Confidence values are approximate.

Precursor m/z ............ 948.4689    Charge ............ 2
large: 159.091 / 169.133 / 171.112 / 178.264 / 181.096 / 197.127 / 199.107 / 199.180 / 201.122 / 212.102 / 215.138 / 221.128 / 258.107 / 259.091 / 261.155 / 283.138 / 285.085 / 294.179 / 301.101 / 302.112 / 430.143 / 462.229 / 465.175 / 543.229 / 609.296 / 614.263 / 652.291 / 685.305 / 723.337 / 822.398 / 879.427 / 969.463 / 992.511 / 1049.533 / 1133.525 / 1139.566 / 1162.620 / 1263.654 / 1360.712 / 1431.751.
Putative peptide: WDYAPTIGLGVNFGGSGGK
Estimated confidence: confident
Formula: C87H126N22O26; Precursor error: +1.0 ppm; Matched intensity: 57%; Bond coverage: 12 of 18; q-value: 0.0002; Neutral mass: 1894.923 Da
Fragment matches: Imm-W = 159.091, int(IG) = 171.112, int(PT-18) = 181.096, int(TI-18) = 197.127, int(PT) = 199.107, int(TI) = 215.138, y3 = 261.155, b2 = 302.112, y6 = 462.229, b3 = 465.175, y7 = 609.296, y8 = 723.337, y10 = 879.427, y11 = 992.511, y12 = 1049.533, y13 = 1162.620, y14 = 1263.654, y15 = 1360.712, y16 = 1431.751

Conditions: Digestion: trypsin. The fragmentation method was HCD, and the measurements were made on Orbitrap Fusion Lumos.